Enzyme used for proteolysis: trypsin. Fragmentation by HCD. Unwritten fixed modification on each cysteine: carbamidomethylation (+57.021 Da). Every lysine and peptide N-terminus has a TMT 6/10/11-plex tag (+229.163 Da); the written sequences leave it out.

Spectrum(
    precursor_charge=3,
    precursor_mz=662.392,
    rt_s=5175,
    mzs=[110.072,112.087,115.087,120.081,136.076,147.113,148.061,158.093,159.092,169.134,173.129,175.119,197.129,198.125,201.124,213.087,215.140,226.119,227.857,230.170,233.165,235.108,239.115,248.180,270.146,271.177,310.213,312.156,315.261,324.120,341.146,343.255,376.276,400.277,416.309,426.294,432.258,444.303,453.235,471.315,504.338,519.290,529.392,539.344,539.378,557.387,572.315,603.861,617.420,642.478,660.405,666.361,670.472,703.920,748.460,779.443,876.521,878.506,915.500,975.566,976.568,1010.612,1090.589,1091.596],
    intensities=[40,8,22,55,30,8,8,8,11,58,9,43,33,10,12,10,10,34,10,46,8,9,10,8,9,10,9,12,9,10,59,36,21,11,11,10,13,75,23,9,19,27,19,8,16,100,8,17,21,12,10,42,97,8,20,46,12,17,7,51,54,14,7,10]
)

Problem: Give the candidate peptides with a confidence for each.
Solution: LTIIPQDPVLFSGSLR
Posterior probability: 99%
Also possible: none close

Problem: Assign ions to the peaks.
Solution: immonium R-NH3 112.087; immonium F 120.081; y1-NH3+ 158.093; int(PV-CO) 169.134; int(SL-CO) 173.129; y1+ 175.119; int(PV) 197.129; int(PQ-CO) 198.125; int(SL) 201.124; int(DP) 213.087; int(TI) 215.140; int(PQ) 226.119; cleaved tag 230.170; int(FS) 235.108; y2-NH3+ 271.177; int(PVL) 310.213; int(DPV) 312.156; a1+ 315.261; int(PQD) 341.146; b1+ 343.255; a2+ 416.309; b2-H2O+ 426.294; y4+ 432.258; b2+ 444.303; y5+ 519.290; a3+ 529.392; b3-H2O+ 539.378; b3+ 557.387; a4+ 642.478; y6+ 666.361; b4+ 670.472; y7+ 779.443; y8+ 878.506; y9+ 975.566; y9+ M+1 976.568; b7+ 1010.612; y10+ 1090.589

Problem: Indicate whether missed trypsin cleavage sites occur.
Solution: Count: 0.